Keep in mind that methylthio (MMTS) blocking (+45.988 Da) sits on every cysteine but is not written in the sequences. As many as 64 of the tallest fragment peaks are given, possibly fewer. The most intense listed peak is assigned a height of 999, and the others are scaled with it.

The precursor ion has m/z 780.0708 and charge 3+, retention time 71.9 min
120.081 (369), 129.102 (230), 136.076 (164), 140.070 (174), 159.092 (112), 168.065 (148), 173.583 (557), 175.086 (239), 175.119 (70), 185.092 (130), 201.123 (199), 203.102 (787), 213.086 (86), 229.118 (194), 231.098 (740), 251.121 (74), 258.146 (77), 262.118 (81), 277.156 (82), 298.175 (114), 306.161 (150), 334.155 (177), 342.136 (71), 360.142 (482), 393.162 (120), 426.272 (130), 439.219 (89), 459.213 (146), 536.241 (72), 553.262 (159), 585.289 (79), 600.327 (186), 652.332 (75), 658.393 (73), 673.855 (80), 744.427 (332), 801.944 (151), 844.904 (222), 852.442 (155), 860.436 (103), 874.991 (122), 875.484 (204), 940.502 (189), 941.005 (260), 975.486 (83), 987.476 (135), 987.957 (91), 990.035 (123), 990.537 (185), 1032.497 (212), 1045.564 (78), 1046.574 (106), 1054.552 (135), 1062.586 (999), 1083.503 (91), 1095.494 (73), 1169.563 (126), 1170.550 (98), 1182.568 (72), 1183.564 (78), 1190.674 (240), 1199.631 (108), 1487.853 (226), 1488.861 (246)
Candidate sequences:
1) TEEVMFNPSLKPLSLVNYEK (firm, 99%)
Chemical formula: C106H168N24O33S
Error: -0.9 ppm
Matched intensity: 65%
Cleavages seen: 11 of 19
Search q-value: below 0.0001
Order not shown by the fragments: T1-E2, F6-N7, P8-L10, P12-L13, S14-L15, Y18-K20
Peak labels: 1062.586 -> y9; 203.102 -> a2; 231.098 -> b2; 360.142 -> b3; 120.081 -> immonium F; 744.427 -> y13++; 941.005 -> y16++ M+1; 1488.861 -> y13 M+1; 1190.674 -> y10; 129.102 -> y1-H2O; 1487.853 -> y13; 201.123 -> internal SL; 229.118 -> internal EV; 940.502 -> y16++; 990.537 -> y17++ M+1; 136.076 -> immonium Y; 553.262 -> y4; 852.442 -> y7; 459.213 -> b4; 1054.552 -> y18++; 185.092 -> internal PS; 426.272 -> internal PSLK; 990.035 -> y17++; 874.991 -> y15++; 393.162 -> internal MFN; 298.175 -> internal PSL; 439.219 -> y3; 213.086 -> b2-H2O; 262.118 -> internal FN; 1045.564 -> y9-NH3; 258.146 -> y2-H2O; 652.332 -> y5; 536.241 -> y4-NH3; 342.136 -> b3-H2O

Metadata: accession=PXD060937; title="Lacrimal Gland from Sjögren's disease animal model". This one is from Mus musculus. Sample details: material: lacrimal gland; strain: BALB/c; health: healthy control; time: 38 weeks of age; extract: urea lysate, S-Trap tryptic digest. Protein cleavage by trypsin. Tandem mass spectra were obtained on Orbitrap Fusion ETD by means of HCD fragmentation.